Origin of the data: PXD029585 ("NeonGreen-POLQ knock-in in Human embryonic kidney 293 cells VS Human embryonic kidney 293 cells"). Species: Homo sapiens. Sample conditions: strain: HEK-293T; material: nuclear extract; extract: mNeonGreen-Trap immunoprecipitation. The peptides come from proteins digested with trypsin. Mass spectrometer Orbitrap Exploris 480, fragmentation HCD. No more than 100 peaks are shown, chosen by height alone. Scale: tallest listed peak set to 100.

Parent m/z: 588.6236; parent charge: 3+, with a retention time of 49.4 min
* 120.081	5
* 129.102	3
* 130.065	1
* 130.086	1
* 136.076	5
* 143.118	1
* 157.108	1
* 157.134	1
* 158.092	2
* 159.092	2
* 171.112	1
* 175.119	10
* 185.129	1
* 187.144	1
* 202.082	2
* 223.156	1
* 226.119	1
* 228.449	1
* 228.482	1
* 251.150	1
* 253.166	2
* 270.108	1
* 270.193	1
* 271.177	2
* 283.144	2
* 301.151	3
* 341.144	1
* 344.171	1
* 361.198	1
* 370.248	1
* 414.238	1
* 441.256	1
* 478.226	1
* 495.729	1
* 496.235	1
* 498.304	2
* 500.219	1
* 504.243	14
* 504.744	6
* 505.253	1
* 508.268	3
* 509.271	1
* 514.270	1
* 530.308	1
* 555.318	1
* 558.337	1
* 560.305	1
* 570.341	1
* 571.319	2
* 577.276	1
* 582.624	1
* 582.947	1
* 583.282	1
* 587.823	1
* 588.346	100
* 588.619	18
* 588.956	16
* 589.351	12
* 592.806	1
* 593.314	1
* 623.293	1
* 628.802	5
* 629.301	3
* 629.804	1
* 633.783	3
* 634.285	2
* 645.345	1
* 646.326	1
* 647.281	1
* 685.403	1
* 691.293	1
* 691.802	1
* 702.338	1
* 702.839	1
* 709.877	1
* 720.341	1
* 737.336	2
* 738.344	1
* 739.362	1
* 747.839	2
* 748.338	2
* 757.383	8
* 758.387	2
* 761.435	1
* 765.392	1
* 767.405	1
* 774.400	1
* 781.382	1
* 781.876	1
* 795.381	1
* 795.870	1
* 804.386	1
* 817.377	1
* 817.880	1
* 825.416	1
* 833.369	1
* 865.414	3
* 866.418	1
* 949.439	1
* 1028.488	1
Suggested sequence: LRLDGSDNRNDFWR - 0.99
Calculated monoisotopic mass: 1762.8499 Da
Intensity explained: 31%
Taxon: Homo sapiens
Observed mass: 1762.849 Da
Residues whose order the peaks leave open: L1-R2, G5-D7, N8-R9
Fragment assignments:
mz,ion
504.243,y7 2+
175.119,y1
757.383,b7
504.744,y7 2+ M+1
120.081,immonium F
628.802,b11 2+
633.783,y10 2+
508.268,y3
629.301,b11 2+ M+1
747.839,y12 2+
498.304,b4
758.387,b7 M+1
253.166,b2-NH3
159.092,immonium W
748.338,y12 2+ M+1
634.285,y10 2+ M+1
158.092,y1-NH3
737.336,y5
495.729,y7-NH3 2+
702.338,b12 2+
582.947,prec-NH3 3+
500.219,internal DNRN
583.282,prec-NH3 3+ M+1
817.377,y13-NH3 2+
691.293,y11 2+
795.381,b13 2+
270.193,b2
623.293,y4
702.839,b12 2+ M+1
509.271,y3 M+1
361.198,y2
582.624,prec-H2O 3+
344.171,y2-NH3
738.344,y5 M+1
629.804,b11 2+ M+2
514.270,b9 2+
496.235,y7-NH3 2+ M+1
157.108,y1-H2O
817.880,y13-NH3 2+ M+1